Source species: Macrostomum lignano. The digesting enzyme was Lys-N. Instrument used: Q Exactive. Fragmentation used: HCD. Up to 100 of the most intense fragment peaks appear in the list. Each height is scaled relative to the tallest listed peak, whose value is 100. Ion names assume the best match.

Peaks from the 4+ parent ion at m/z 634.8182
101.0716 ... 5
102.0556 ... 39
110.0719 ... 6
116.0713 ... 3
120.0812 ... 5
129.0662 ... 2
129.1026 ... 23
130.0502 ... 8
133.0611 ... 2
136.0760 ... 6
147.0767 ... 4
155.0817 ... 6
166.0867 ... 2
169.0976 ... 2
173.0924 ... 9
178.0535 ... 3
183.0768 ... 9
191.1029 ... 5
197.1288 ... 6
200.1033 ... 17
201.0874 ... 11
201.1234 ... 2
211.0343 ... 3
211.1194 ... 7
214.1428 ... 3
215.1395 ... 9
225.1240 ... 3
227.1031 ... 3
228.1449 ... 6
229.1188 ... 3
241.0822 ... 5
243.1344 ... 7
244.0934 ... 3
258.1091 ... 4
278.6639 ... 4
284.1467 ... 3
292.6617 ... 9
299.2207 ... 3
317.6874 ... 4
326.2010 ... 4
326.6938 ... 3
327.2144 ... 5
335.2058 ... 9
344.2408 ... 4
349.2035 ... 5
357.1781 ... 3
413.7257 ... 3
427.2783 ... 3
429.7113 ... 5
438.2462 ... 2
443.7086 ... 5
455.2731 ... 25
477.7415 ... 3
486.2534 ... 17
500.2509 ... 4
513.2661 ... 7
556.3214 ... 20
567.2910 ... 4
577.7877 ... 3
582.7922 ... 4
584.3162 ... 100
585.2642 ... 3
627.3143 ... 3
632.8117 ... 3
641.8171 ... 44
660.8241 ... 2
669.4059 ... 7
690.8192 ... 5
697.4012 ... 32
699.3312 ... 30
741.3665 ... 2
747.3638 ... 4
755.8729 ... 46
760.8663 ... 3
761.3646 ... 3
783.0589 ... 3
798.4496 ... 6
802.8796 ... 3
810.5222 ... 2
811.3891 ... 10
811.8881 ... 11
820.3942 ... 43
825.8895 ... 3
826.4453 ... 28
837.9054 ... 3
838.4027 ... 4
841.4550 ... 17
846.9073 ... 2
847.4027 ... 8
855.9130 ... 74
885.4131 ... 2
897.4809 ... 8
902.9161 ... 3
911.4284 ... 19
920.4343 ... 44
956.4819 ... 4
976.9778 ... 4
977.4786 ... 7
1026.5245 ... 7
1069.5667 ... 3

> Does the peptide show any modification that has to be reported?
The answer is no.

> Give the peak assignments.
ion	m/z
y2 +TA	191.1029
y5 +HQE	585.2642
y6 +R	741.3665
y8²⁺ +QR	513.2661
y9²⁺ +E	577.7877
y10²⁺ +Q	641.8171
y11²⁺ +D	699.3312
y12²⁺ +L	755.8729
y14²⁺ +AE	855.9130
y15²⁺ +E	920.4343
y16²⁺ +L	976.9778
b2 +AR	228.1449
b3 +V	327.2144
b4 +Q	455.2731
b5 +E	584.3162
b5²⁺	292.6617
b6 +L	697.4012
b6²⁺	349.2035
b7 +E	826.4453
b7²⁺	413.7257
b8 +A	897.4809
b9 +E	1026.5245
b14²⁺	820.3942
y2-H2O	173.0924
y10-H2O²⁺	632.8117
y11-NH3²⁺	690.8192
y14-H2O²⁺	846.9073
y14-NH3²⁺	847.4027
y15-H2O²⁺	911.4284
b2-NH3	211.1194
b4-NH3	438.2462
b5-NH3	567.2910
b5-NH3²⁺	284.1467
b13-H2O²⁺	747.3638
b14-H2O²⁺	811.3891
b14-NH3²⁺	811.8881
a3	299.2207
a4	427.2783
a5	556.3214
a6	669.4059
a7	798.4496
EA-H2O internal	183.0768
EA internal	201.0874
LD-CO internal	201.1234
EL-CO internal	215.1395
EL-H2O internal	225.1240
LD internal	229.1188
EL internal	243.1344
DQ internal	244.0934
QE internal	258.1091
VQE internal	357.1781
imm(Q)	101.0716
imm(E)	102.0556
imm(H)	110.0719
y16²⁺ isotope	977.4786

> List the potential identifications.
ARVQELEAELDQEQRRHQETA
Match probability: 0.99
Lower-ranked matches: none close